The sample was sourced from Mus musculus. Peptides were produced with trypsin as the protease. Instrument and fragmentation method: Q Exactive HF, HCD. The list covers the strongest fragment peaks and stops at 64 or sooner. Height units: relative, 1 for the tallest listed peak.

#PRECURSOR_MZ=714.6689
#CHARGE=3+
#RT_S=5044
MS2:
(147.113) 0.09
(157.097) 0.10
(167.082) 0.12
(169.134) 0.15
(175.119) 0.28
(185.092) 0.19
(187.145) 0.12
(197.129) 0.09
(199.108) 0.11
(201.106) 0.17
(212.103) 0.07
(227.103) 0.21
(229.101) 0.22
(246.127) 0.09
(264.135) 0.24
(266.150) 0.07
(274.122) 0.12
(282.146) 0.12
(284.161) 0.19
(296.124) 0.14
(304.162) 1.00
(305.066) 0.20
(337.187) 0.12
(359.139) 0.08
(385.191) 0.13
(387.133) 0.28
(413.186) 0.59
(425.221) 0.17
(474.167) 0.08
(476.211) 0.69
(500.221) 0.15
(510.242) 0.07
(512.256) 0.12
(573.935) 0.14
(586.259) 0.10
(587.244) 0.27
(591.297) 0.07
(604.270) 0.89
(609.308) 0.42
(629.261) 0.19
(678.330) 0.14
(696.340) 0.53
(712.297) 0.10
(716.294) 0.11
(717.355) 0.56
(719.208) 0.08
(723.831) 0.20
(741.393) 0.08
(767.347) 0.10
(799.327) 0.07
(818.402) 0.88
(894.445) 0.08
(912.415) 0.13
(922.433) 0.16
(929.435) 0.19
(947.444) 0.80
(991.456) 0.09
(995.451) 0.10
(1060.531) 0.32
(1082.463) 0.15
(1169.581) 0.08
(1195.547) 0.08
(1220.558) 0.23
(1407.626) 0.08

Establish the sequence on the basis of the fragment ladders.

Converting the precursor at m/z 714.6689 (3+) to neutral mass gives 2140.985 Da.

y ions: C-terminus first, starting mass water plus a proton (19.018):
y1 175.119: +156.101 = R
y2 304.162: +129.043 = E
y4 476.211: +172.049 = a gap that may be D + G (this step gives no order)
y5 604.270: +128.059 = Q
y6 717.355: +113.085 = L/I
y7 818.402: +101.047 = T
y8 947.444: +129.042 = E
y9 1060.531: +113.087 = L/I
y10 1220.558: +160.027 = C(+57.02)
Gap from the last y ion to MH+: 921.43 = an unresolved gap

b ions in order from the N-terminus, measured from a proton (1.007):
b2 185.092: +184.085 = a gap that may be P + S (this step gives no order)
b3 282.146: +97.054 = P
b4 413.186: +131.040 = M
b5 510.242: +97.056 = P
b6 609.308: +99.066 = V
b7 696.340: +87.032 = S
b9 922.433: +226.093 = a gap that may be E + P (this step gives no order)
b10 1082.463: +160.030 = C(+57.02)
b11 1195.547: +113.084 = L/I

So far the sequence reads [184.085 Da]PMPVS[226.093 Da]C[Carbamidomethyl]LETLQ[172.049 Da]ER, with masses in place of the unread parts. L is written for L/I.

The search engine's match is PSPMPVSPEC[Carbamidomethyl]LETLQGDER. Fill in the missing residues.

- PS: calculated 184.085, observed 184.085
- PE: calculated 226.095, observed 226.093
- GD: calculated 172.048, observed 172.049
The whole peptide comes to 2140.977 Da, against 2140.985 measured.

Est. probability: 99%
Labelled peaks: 175.119 y1, 304.162 y2, 476.211 y4, 604.270 y5, 717.355 y6, 818.402 y7, 947.444 y8, 1060.531 y9, 1220.558 y10, 723.831 y12^2, 767.347 y13^2, 185.092 b2, 282.146 b3, 413.186 b4, 510.242 b5, 609.308 b6, 696.340 b7, 922.433 b9, 1082.463 b10, 1195.547 b11, 586.259 y5-H2O, 587.244 y5-NH3, 929.435 y8-H2O, 167.082 b2-H2O, 264.135 b3-H2O, 591.297 b6-H2O, 678.330 b7-H2O, 1407.626 b13-H2O, 157.097 a2, 385.191 a4, 894.445 a9, 169.134 int(PV-CO), 197.129 int(PV), 199.108 int(PE-CO), 201.106 int(PM-CO), 227.103 int(PE), 229.101 int(PM), 246.127 int(C[Carbamidomethyl]L-CO), 266.150 int(PVS-H2O), 274.122 int(C[Carbamidomethyl]L), 284.161 int(PVS), 387.133 int(PEC[Carbamidomethyl]), 425.221 int(PMPV), 474.167 int(SPEC[Carbamidomethyl]), 500.221 int(PEC[Carbamidomethyl]L), 512.256 int(PMPVS), 629.261 int(PEC[Carbamidomethyl]LE)